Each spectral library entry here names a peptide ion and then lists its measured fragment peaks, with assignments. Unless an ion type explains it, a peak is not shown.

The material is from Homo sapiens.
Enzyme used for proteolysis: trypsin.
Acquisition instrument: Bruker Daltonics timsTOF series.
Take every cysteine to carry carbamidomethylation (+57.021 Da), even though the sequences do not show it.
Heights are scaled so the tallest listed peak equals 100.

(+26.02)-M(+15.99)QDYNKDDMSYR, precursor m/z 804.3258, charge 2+
(556.248, 53%) = y4
(596.259, 27%) = y9++
(653.768, 36%) = y10++
(717.798, 46%) = y11++
(786.303, 100%) = y6
(795.807, 49%) = precursor-NH3++
(914.402, 65%) = y7
(1028.441, 28%) = y8
Match probability: 90%